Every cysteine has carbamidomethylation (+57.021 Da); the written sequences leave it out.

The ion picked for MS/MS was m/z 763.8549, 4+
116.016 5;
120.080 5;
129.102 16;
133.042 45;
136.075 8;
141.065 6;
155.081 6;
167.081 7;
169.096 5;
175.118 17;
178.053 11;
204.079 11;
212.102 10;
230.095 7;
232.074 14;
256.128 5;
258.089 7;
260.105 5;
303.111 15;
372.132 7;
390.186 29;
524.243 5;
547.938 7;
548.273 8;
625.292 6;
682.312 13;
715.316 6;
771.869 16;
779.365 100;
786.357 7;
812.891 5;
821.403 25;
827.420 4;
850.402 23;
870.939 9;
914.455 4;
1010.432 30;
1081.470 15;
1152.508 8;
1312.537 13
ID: CPPGFGVAKPGTATSNVVCAACAPGTFSDR, 0.99
Modified residues: only the fixed ones | Elemental formula: C129H202N38O42S3 | Monoisotopic mass: 3051.4001 Da | Explained intensity: 84% | Cleavages seen: 16 of 29 | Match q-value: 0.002 | Protein match: TNF receptor superfamily member 1B (TNFRSF1B, F6PQ32) | Residues: 143-172 | Protein's organism: Equus caballus | Observed mass: 3051.390 Da
What each peak is: 779.365 = y7, 133.042 = a1, 1010.432 = y9, 390.186 = y7(2+), 821.403 = b17(2+), 850.402 = y8, 175.118 = y1, 771.869 = b16(2+), 303.111 = int CAA, 1081.470 = y10, 232.074 = int CA, 1312.537 = y12, 682.312 = y6, 204.079 = int CA-CO, 870.939 = b18(2+), 1152.508 = y11, 230.095 = a2, 786.357 = b8, 258.089 = b2, 715.316 = b7, 625.292 = y5, 155.081 = int PG, 169.096 = int AP, 260.105 = int VC, 256.128 = int PGT, 524.243 = y4, 812.891 = b17-NH3(2+), 120.080 = F immonium, 914.455 = b9

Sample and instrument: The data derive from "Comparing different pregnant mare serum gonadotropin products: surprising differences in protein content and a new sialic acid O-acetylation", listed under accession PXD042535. Material from Equus caballus was analysed. Sample conditions: material: pregnant mare serum gonadotropin product; product: company B. Cleaved with trypsin. Instrument | Q Exactive.